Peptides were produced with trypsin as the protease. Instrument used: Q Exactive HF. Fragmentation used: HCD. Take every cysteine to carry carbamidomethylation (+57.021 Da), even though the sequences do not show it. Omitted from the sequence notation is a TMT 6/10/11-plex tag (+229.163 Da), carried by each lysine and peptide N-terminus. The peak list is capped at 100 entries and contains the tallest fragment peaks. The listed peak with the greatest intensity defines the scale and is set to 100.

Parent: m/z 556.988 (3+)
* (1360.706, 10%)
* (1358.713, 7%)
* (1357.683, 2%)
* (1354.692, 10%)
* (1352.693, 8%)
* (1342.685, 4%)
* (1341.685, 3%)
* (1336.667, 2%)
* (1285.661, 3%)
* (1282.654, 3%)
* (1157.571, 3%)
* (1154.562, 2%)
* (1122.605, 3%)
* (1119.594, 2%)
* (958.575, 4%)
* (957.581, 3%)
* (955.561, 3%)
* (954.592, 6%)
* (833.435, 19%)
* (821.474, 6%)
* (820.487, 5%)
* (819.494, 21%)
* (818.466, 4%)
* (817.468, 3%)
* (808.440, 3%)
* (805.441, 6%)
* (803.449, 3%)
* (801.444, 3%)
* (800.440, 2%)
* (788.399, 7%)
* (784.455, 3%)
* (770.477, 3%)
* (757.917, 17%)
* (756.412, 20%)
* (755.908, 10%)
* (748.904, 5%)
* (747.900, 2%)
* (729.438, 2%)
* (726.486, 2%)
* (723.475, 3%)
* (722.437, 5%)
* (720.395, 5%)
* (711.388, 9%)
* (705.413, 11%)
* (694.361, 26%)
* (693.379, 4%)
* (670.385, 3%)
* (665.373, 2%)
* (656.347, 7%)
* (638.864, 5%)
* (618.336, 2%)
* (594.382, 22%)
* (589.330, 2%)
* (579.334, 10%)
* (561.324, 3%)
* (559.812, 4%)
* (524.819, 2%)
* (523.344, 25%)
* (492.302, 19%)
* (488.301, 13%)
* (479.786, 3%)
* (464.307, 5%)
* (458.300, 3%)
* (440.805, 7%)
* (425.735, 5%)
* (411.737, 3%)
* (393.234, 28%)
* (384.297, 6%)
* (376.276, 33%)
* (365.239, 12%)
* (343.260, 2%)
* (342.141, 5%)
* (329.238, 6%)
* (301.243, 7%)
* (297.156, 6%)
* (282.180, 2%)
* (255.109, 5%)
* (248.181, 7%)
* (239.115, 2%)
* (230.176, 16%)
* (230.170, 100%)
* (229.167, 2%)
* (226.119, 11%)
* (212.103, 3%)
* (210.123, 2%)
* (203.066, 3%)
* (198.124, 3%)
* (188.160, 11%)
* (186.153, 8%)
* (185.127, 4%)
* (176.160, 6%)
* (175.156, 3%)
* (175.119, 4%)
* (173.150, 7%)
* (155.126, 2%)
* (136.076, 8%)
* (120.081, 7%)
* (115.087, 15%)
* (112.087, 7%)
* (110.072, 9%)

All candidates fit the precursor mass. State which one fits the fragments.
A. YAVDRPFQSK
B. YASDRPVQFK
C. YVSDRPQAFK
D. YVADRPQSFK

It is C, YVSDRPQAFK.

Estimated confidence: 0.99
What each peak is: y1 at 376.276; y2 at 523.344; y3 at 594.382; y4 at 722.437; y5 at 819.494; y6++ at 488.301; y8++ at 589.330; y9++ at 638.864; b1 at 393.234; b2 at 492.302; b3 at 579.334; b4 at 694.361; b5++ at 425.735; y4-NH3 at 705.413; y6-NH3 at 958.575; y6-NH3++ at 479.786; b3-H2O at 561.324; b5-NH3 at 833.435; a1 at 365.239; a2 at 464.307; int. PQA at 297.156; imm R-NH3 at 112.087; imm F at 120.081; imm Y at 136.076; cleaved tag at 230.170